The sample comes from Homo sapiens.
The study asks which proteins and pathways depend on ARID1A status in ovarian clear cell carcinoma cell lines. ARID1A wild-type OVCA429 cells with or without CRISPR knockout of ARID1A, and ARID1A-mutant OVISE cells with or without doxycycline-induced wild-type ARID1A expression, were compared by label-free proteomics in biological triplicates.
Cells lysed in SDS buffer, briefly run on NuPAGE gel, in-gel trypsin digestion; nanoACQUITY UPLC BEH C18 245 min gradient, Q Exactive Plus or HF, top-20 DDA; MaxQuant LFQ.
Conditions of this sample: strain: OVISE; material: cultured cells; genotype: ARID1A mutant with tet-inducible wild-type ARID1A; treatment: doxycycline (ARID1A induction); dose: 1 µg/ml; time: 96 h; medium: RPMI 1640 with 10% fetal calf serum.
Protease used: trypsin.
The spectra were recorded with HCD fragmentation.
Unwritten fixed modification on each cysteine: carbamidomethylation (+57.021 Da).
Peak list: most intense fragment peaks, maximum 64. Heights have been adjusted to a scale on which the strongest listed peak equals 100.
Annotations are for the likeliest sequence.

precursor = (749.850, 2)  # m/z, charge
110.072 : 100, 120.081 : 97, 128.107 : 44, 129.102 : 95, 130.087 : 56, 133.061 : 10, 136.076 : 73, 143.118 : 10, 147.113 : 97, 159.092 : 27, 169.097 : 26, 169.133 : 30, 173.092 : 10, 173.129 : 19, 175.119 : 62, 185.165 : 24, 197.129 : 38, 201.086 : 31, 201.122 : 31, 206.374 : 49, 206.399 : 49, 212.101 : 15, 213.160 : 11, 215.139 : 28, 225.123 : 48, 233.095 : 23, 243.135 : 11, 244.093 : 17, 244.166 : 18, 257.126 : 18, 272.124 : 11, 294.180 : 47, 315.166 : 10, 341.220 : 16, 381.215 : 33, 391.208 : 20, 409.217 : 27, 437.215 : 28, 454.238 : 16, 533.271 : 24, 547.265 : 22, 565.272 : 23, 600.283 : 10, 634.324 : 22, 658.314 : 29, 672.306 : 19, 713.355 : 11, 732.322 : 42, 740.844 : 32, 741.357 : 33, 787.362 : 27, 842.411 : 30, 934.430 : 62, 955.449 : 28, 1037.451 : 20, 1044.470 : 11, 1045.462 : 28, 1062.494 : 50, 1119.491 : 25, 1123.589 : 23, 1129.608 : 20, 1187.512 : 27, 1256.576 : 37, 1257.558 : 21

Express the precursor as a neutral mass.
Neutral mass: 1497.685 Da; formula: (m/z − 1.00728) × 2.

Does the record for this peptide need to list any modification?
Yes. Modification list: acetylation on the N-terminus.

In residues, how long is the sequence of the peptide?
12 residues.

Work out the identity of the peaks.
immonium H 110.07 | immonium F 120.08 | a1 128.11 | y1-H2O 129.10 | y1-NH3 130.09 | immonium Y 136.08 | y1 147.11 | a2 215.14 | b2-H2O 225.12 | b2 243.14 | int EN 244.09 | y2 294.18 | y3 381.22 | a4 409.22 | b4 437.22 | b5-H2O 547.27 | b5 565.27 | y9 2+ 600.28 | y5 658.31 | y11 2+ 672.31 | precursor-H2O 2+ 740.84 | y6 787.36 | y7 934.43 | y8-H2O 1044.47 | y8-NH3 1045.46 | y8 1062.49 | b10-H2O 1187.51 | y10 1256.58

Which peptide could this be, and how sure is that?
(ac)-LSGHQFENYSFK - 0.99

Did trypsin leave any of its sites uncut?
It has none.

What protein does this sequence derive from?
Insulin-like growth factor 2 mRNA-binding protein 2 (IGF2BP2, Q9Y6M1), residues 140 to 151.

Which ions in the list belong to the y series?
y1, y2, y3, y5, y6, y7, y8, y9, y10 and y11.